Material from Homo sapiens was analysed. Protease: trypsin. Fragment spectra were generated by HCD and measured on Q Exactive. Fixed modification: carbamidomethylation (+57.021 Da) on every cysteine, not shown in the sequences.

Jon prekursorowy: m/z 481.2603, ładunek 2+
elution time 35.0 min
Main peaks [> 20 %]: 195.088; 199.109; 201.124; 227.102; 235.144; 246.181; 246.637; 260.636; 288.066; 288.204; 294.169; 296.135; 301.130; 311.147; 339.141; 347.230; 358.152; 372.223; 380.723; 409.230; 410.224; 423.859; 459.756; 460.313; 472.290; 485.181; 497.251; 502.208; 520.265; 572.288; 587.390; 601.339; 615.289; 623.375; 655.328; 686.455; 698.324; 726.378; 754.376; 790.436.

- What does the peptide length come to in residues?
  8 residues.

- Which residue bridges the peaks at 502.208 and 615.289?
  The residue matching the gap of 113.081 is leucine or isoleucine (L/I), residue mass 113.084.

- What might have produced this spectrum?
  [Carbamyl]-TGHYLTVK
Confidence in the match: 90%
Next best: -

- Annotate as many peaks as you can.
  380.723  y6 2+
339.141  b3
502.208  b4
409.230  y7 2+
623.375  y5
311.147  a3
698.324  b6-H2O
358.152  int(GHY)
246.181  y2
615.289  b5
347.230  y3
460.313  y4

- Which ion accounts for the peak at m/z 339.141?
  m/z 339.141 represents b3, namely the first 3 residues (TGH), charge 1+.

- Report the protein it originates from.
  ATP-dependent RNA helicase DHX15 (DHX15, O43143), residues 707 to 714.

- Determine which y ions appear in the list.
  y2, y3, y4, y5, y6 and y7.